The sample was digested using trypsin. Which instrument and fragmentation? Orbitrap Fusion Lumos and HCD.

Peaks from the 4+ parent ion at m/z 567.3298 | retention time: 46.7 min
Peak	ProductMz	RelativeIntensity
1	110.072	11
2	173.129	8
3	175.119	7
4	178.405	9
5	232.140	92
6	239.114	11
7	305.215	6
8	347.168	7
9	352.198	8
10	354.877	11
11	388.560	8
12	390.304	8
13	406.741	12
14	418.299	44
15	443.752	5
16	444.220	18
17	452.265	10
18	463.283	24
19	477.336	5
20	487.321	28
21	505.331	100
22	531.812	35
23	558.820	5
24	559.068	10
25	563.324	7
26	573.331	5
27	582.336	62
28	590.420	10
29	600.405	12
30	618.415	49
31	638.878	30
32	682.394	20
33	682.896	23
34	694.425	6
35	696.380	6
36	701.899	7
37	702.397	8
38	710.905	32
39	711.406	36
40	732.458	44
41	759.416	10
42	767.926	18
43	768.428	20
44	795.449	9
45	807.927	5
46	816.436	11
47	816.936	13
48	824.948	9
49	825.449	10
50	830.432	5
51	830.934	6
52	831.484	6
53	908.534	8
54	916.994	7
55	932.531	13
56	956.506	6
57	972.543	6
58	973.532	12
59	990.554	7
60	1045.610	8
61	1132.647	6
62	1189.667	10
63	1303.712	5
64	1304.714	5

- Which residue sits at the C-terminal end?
  Arginine [R].

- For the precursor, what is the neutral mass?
  Mass (neutral) 2265.290 Da, computed as (m/z − 1.00728) × 4.

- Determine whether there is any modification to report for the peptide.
  Yes. Modification list: a TMTpro tag on the N-terminus and deamidation on N16.

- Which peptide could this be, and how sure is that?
  (tmtpro)-LSLNNGSITHLVIRPN(deam)GR [high]

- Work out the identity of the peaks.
  - 110.072: immonium H
- 175.119: y1
- 232.140: y2
- 239.114: internal-TH
- 305.215: tag ion
- 347.168: y3
- 352.198: internal-ITH
- 354.877: y9+++
- 388.560: y10+++
- 390.304: a1
- 406.741: y7++
- 418.299: b1
- 444.220: y4
- 463.283: y8++
- 477.336: a2
- 487.321: b2-H2O
- 505.331: b2
- 531.812: y9++
- 573.331: y10-H2O++
- 582.336: y10++
- 590.420: a3
- 600.405: b3-H2O
- 618.415: b3
- 638.878: y11++
- 682.394: y12++
- 682.896: y12++ isotope
- 696.380: y6-NH3
- 701.899: y13-H2O++
- 702.397: y13-NH3++
- 710.905: y13++
- 711.406: y13++ isotope
- 732.458: b4
- 759.416: y14-NH3++
- 767.926: y14++
- 768.428: y14++ isotope
- 795.449: y7-NH3
- 816.436: y15-NH3++
- 816.936: y15-NH3++ isotope
- 824.948: y15++
- 825.449: y15++ isotope
- 908.534: y8-NH3
- 972.543: b7-H2O
- 973.532: b7-NH3
- 990.554: b7